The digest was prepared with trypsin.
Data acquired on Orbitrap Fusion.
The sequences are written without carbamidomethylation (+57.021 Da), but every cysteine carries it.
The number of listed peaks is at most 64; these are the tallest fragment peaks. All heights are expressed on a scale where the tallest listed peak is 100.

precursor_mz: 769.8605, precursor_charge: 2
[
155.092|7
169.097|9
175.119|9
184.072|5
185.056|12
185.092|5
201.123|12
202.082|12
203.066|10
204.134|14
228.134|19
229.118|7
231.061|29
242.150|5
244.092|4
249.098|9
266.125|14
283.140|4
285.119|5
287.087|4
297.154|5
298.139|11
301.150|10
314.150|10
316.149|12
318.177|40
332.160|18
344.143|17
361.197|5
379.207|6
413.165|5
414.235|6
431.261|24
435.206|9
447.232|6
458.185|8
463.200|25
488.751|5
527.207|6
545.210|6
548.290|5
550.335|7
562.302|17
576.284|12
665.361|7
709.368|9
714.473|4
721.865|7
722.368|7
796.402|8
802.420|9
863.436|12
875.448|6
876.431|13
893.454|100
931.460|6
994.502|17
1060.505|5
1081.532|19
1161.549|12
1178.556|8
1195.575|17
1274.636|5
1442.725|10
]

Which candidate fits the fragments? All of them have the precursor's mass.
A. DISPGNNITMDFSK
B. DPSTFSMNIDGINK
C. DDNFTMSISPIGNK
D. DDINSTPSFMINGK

D, sequence DDINSTPSFMINGK.

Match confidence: 99%
Ions assigned: internal NS-H2O at 184.072 | internal PS at 185.092 | internal DI-CO at 201.123 | internal NS at 202.082 | a2 at 203.066 | y2 at 204.134 | internal IN at 228.134 | internal DI at 229.118 | b2 at 231.061 | y3-NH3 at 301.150 | internal PSF-H2O at 314.150 | a3 at 316.149 | y3 at 318.177 | internal PSF at 332.160 | b3 at 344.143 | y4-NH3 at 414.235 | y4 at 431.261 | y8(2+) at 447.232 | b4 at 458.185 | internal PSFM at 463.200 | y9-H2O(2+) at 488.751 | b5-H2O at 527.207 | y5 at 562.302 | internal PSFMI at 576.284 | y6 at 709.368 | y7 at 796.402 | y8-H2O at 875.448 | y8-NH3 at 876.431 | y8 at 893.454 | y9 at 994.502 | y10 at 1081.532 | y11-NH3 at 1178.556 | y11 at 1195.575